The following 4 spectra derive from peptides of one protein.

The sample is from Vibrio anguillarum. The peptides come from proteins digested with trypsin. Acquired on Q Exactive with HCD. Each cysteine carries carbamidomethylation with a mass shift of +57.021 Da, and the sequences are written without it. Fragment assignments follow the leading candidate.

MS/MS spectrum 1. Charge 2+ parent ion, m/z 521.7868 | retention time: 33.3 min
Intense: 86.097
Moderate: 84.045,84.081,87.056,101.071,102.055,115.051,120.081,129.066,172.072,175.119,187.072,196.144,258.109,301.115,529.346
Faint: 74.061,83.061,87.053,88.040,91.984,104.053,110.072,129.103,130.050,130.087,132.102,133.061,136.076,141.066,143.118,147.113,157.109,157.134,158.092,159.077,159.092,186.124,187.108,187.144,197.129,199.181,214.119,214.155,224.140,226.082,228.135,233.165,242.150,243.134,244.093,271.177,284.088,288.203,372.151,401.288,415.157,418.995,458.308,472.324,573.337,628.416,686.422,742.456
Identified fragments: 175.119 = y1 | 288.203 = y2 | 401.288 = y3 | 472.324 = y4 | 529.346 = y5 | 628.416 = y6 | 742.456 = y7 | 115.051 = b1 | 172.072 = b2 | 301.115 = b3 | 415.157 = b4 | 157.109 = y1-H2O | 158.092 = y1-NH3 | 271.177 = y2-NH3 | 87.056 = a1 | 101.071 = internal GA-CO | 129.066 = internal GA | 159.077 = internal GE-CO | 186.124 = internal NV-CO | 187.072 = internal GE | 214.119 = internal NV | 226.082 = internal EN-H2O | 228.135 = internal VGA | 242.150 = internal GAL | 244.093 = internal EN | 84.045 = immonium E-H2O | 86.097 = immonium L/I | 102.055 = immonium E
Proposed sequence: (+43.01)-AGENVGALLR
Confidence in the match: high

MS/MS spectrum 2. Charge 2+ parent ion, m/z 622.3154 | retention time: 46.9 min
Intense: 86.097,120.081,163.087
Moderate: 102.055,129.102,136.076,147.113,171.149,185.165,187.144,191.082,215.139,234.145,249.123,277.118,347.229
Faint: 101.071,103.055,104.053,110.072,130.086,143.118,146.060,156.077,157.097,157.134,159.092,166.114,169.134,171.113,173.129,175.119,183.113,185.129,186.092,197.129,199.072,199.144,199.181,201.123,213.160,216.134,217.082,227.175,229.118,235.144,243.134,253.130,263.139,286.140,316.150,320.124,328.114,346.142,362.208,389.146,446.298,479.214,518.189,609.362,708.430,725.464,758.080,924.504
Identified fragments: 147.113 = y1 | 234.145 = y2 | 347.229 = y3 | 446.298 = y4 | 609.362 = y5 | 708.430 = y6 | 924.504 = y8 | 191.082 = b1 | 320.124 = b2 | 129.102 = y1-H2O | 130.086 = y1-NH3 | 216.134 = y2-H2O | 389.146 = b3-H2O | 518.189 = b4-H2O | 163.087 = a1 | 173.129 = internal LS-CO | 183.113 = internal LS-H2O | 185.165 = internal VL-CO | 199.072 = internal ES-H2O | 201.123 = internal LS | 213.160 = internal VL | 217.082 = internal ES | 229.118 = internal EV | 235.144 = internal VY-CO | 263.139 = internal VY | 316.150 = internal SEV | 362.208 = internal VYV | 479.214 = internal SEVY | 86.097 = immonium L/I | 102.055 = immonium E | 120.081 = immonium F | 136.076 = immonium Y
Proposed sequence: (+43.01)-FESEVYVLSK
Confidence in the match: high

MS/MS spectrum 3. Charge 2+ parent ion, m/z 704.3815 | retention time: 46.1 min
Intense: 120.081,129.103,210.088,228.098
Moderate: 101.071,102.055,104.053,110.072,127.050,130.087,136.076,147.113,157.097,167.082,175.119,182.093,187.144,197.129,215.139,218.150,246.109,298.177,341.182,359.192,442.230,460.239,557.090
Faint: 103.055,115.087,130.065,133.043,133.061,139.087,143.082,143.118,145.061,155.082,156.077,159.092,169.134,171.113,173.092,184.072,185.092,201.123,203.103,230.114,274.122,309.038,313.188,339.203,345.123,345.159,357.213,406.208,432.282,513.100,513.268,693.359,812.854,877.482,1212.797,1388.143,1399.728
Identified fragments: 147.113 = y1 | 218.150 = y2 | 432.282 = y4 | 693.359 = y6 | 877.482 = y8 | 145.061 = b1 | 246.109 = b2 | 359.192 = b3 | 460.239 = b4 | 129.103 = y1-H2O | 130.087 = y1-NH3 | 201.123 = y2-NH3 | 228.098 = b2-H2O | 341.182 = b3-H2O | 442.230 = b4-H2O | 513.268 = b5-H2O | 345.159 = internal AIC | 357.213 = internal LTAA | 133.043 = immonium C(cam)
Proposed sequence: (+43.01)-TTLTAAICTTLAK
Confidence in the match: high

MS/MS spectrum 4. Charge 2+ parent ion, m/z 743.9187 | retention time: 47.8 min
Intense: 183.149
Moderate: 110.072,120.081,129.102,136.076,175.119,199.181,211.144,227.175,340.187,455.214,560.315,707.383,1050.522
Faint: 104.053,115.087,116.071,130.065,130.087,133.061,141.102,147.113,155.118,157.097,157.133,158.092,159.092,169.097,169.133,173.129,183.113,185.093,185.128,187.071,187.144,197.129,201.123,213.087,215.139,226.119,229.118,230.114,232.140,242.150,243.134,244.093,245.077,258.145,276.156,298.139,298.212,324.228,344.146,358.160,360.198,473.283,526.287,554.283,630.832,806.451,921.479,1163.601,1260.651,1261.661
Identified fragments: 175.119 = y1 | 232.140 = y2 | 360.198 = y3 | 473.283 = y4 | 560.315 = y5 | 707.383 = y6 | 806.451 = y7 | 921.479 = y8 | 1050.522 = y9 | 1163.601 = y10 | 1260.651 = y11 | 630.832 = y11^2 | 227.175 = b2 | 324.228 = b3 | 158.092 = y1-NH3 | 199.181 = a2 | 340.187 = internal PIE | 344.146 = internal EDV | 358.160 = internal IED | 455.214 = internal PIED | 554.283 = internal PIEDV | 120.081 = immonium F | 1261.661 = y11 iso1
Proposed sequence: LLPIEDVFSIQGR
Confidence in the match: very high

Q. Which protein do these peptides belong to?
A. Elongation factor Tu (tuf, A0A191W0Y9).

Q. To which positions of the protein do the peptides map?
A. TTLTAAICTTLAK (26-38), LLPIEDVFSIQGR (212-224), AGENVGALLR (271-280), FESEVYVLSK (305-314).

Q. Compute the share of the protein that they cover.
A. In residues: 46 of 394, or 12%.